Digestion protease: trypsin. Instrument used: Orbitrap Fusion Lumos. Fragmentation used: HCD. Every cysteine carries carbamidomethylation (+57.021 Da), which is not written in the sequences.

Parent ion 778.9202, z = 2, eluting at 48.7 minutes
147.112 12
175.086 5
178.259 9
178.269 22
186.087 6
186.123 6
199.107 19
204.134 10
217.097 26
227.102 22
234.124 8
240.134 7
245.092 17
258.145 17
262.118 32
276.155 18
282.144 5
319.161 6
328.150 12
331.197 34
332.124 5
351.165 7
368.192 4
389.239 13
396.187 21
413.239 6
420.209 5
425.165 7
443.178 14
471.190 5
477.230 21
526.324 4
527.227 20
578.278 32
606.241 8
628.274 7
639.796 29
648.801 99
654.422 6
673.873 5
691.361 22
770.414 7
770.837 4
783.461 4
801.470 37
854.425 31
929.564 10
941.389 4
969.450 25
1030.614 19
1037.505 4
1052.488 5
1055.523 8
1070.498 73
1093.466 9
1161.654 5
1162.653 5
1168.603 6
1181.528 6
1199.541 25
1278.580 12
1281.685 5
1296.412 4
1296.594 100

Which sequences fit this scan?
{"[Gln->pyro-Glu]-QVANMTKPTTIIEK": "99%"}

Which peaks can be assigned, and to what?
147.112 [y1], 258.145 [y2-H2O], 276.155 [y2], 282.144 [b3], 368.192 [a4], 389.239 [y3], 396.187 [b4], 413.239 [int(PTTI)], 526.324 [int(PTTII)], 527.227 [b5], 628.274 [b6], 673.873 [y12++], 770.414 [precursor-NH3++], 783.461 [y7-H2O], 801.470 [y7], 929.564 [y8], 1030.614 [y9], 1037.505 [b10-H2O], 1055.523 [b10], 1161.654 [y10], 1162.653 [y10 isotope], 1168.603 [b11], 1281.685 [b12]
Likely interfering peptide: FNPETDYLTGTDGK, charge 2, m/z 779.36; its peaks: 204.134 [y2], 262.118 [b2], 319.161 [y3], 420.209 [y4], 477.230 [y5], 578.278 [y6], 691.361 [y7], 854.425 [y8], 969.450 [y9], 1070.498 [y10], 1199.541 [y11], 1296.594 [y12]